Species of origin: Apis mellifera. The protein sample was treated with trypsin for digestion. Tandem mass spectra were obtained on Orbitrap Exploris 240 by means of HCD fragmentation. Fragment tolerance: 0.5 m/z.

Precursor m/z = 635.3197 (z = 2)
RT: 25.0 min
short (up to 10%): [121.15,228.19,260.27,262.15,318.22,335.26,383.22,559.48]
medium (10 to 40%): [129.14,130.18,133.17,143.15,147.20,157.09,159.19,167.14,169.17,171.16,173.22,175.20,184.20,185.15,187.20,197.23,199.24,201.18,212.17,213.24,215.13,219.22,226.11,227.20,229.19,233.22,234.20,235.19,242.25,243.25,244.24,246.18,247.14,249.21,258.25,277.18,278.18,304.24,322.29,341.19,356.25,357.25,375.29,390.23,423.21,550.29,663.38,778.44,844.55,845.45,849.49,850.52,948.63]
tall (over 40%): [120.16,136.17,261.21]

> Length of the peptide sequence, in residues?
Residues: 12.

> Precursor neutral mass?
1268.625 Da, found by subtracting 1.00728 from the m/z and multiplying the difference by 2.

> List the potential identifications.
SSFVADLTNTSK
Estimated confidence: 99%

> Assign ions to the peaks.
120.16 → imm. F
304.24 → b3-18
849.49 → y8
147.20 → y1 or a2
129.14 → y1-18
175.20 → b2
550.29 → y5
663.38 → y6
322.29 → b3
778.44 → y7
850.52 → y8 iso1
948.63 → y9
157.09 → b2-18
335.26 → y3
318.22 → y3-17